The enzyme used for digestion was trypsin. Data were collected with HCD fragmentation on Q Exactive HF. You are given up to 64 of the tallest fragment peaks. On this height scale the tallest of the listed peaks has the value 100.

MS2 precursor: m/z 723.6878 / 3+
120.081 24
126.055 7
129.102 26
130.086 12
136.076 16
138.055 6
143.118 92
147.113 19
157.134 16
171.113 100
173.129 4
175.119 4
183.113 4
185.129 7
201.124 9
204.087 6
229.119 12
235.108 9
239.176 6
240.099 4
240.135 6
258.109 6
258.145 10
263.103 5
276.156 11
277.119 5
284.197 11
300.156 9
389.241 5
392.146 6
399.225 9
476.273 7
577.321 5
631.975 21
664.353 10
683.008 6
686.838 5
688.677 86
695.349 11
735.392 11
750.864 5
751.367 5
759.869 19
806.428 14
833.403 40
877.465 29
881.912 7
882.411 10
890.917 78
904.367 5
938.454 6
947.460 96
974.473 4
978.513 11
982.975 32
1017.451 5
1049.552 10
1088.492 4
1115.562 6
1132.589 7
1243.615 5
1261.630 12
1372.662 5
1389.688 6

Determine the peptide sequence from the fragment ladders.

Precursor record: m/z 723.6878 | charge 3+ | neutral mass 2168.042 Da.

y series from the C-terminal end, starting value H2O + H+ (19.018):
y1 147.113: +128.095 = K
y2 276.156: +129.043 = E
y3 389.241: +113.085 = L/I
y4 476.273: +87.032 = S
y5 577.321: +101.048 = T
y6 664.353: +87.032 = S
y7 735.392: +71.039 = A
y8 806.428: +71.036 = A
y9 877.465: +71.037 = A
y10 978.513: +101.048 = T
From the final y ion to the full peptide (MH+): 1190.54 = an open gap

b-ion series, N-terminus onward, starting at 1.007 (a proton):
b2 171.113: +170.106 = possibly A + V, or G + L/I (order not shown)
b3 284.197: +113.084 = L/I
b4 399.225: +115.028 = D

Across the two ladders, b 399.225 to the complement of y 978.513: 792.32 = an open gap

Combined: [170.106 Da]LD[792.32 Da]TAAASTSLEK. These steps give only the mass of each gap. I and L are not distinguished.

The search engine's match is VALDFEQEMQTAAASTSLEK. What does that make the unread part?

170.106: VA, 170.106 by calculation
792.32: FEQEMQ, 792.311 by calculation
The whole peptide comes to 2168.031 Da, against 2168.042 measured.

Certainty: almost certain, 99%
Assigned peaks: 120.081 -> imm F, 129.102 -> y1-H2O, 130.086 -> y1-NH3, 143.118 -> a2, 147.113 -> y1, 171.113 -> b2, 258.145 -> y2-H2O, 276.156 -> y2, 284.197 -> b3, 300.156 -> int(ALD), 389.241 -> y3, 392.146 -> int(DFE), 399.225 -> b4, 476.273 -> y4, 577.321 -> y5, 664.353 -> y6, 735.392 -> y7, 806.428 -> y8, 877.465 -> y9, 978.513 -> y10